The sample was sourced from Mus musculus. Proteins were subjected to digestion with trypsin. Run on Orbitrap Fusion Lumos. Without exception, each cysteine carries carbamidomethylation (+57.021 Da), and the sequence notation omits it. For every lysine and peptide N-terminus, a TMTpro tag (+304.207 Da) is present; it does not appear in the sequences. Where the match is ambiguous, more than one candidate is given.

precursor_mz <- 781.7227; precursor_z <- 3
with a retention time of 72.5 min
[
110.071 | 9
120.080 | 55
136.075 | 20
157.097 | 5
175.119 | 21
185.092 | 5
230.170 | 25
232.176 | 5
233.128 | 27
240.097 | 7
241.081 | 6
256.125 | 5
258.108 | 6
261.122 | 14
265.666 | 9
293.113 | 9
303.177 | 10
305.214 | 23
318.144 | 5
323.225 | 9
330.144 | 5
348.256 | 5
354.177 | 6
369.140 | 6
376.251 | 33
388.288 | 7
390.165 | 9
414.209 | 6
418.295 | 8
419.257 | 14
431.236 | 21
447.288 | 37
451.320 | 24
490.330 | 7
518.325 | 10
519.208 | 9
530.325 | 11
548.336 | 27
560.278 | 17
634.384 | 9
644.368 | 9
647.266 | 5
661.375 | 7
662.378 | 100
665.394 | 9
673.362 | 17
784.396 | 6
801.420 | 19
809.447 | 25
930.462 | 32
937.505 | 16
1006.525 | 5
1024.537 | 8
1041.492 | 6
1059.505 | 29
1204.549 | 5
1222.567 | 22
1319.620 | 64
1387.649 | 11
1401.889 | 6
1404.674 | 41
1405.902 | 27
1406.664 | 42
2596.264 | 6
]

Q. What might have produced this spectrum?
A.
1. AATNFQSPYEEQLEQQR (prob. 99%)

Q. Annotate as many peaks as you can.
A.
imm(F): 120.080
imm(Y): 136.075
internal-SP-CO: 157.097
y1: 175.119
internal-SP: 185.092
internal-PY-CO: 233.128
internal-EQ-H2O: 240.097
internal-EQ: 258.108
internal-PY: 261.122
internal-YE: 293.113
y2: 303.177
cleaved tag: 305.214
a1: 348.256
b1: 376.251
internal-PYE: 390.165
y3-NH3: 414.209
y3: 431.236
b2: 447.288
internal-PYEE: 519.208
b3-H2O: 530.325
b3: 548.336
y4: 560.278
a4: 634.384
b4-H2O: 644.368
internal-PYEEQ: 647.266
b4: 662.378
y5: 673.362
y6-NH3: 784.396
y6: 801.420
b5: 809.447
y7: 930.462
b6: 937.505
b7-H2O: 1006.525
b7: 1024.537
y8-H2O: 1041.492
y8: 1059.505
y9-H2O: 1204.549
y9: 1222.567
y10: 1319.620
y11: 1406.664

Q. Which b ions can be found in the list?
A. b1, b2, b3, b4, b5, b6 and b7.

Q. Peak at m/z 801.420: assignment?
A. m/z 801.420 is due to y6, that is, the last 6 residues (QLEQQR), charge 1+.